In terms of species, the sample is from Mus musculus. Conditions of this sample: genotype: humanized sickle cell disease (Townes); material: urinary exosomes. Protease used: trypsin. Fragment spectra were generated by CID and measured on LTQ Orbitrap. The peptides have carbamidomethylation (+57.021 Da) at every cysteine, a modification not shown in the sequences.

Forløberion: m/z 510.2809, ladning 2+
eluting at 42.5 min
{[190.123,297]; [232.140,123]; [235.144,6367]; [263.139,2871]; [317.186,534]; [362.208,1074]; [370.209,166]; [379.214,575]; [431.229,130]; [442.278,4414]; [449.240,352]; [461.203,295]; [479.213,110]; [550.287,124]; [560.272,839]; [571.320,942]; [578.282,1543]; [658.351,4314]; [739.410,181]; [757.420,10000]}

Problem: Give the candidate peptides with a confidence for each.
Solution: YVVSEPLGR
Probability: 99%

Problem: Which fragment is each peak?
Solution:
232.140 y2
235.144 a2
263.139 b2
362.208 b3
370.209 y7-H2O^2+
379.214 y7^2+
431.229 b4-H2O
442.278 y4
449.240 b4
550.287 a5
560.272 b5-H2O
571.320 y5
578.282 b5
658.351 y6
739.410 y7-H2O
757.420 y7

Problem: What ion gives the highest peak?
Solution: m/z 757.420, ion y7, the last 7 residues (VSEPLGR), charge 1+.

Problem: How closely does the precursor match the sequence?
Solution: With a calculated m/z of 510.2796, the error comes to +2.5 ppm.

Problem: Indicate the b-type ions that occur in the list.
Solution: b2, b3, b4 and b5.

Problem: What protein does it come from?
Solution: Deoxyribonuclease-1 (Dnase1, P49183), residues 87 to 95.